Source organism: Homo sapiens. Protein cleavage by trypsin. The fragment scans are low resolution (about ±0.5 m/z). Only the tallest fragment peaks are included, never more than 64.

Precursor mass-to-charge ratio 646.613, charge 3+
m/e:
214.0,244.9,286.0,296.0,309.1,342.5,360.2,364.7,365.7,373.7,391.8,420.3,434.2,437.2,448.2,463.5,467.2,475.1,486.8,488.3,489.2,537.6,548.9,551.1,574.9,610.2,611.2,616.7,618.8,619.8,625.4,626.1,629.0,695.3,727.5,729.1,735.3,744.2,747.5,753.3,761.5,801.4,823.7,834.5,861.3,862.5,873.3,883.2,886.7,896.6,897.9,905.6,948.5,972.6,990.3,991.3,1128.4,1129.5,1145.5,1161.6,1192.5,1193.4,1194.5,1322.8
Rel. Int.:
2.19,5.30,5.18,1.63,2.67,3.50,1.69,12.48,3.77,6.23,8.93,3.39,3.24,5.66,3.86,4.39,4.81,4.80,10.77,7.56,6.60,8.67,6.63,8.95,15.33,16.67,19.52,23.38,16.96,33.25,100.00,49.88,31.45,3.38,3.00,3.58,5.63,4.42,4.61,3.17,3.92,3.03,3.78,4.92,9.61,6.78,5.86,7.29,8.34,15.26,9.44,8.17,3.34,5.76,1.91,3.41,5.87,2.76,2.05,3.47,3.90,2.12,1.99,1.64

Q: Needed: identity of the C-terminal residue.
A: Lysine (K)

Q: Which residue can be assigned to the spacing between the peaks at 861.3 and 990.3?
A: Gap 129.0: glutamate (E), residue mass 129.0.

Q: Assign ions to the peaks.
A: 488.3 is y4, 373.7 is y6²⁺ +EE, 861.3 is y7 +D, 990.3 is y8 +E, 1161.6 is y10 +GN, 753.3 is y13²⁺ +ETN, 834.5 is b7, 948.5 is b8 +N, 1192.5 is b10 +ED, 896.6 is b15²⁺, 486.8 is y8-H2O²⁺, 1193.4 is b10+i

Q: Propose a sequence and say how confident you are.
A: M(+15.99)ERETNGNEDEEGRQK
Conf.: 0.99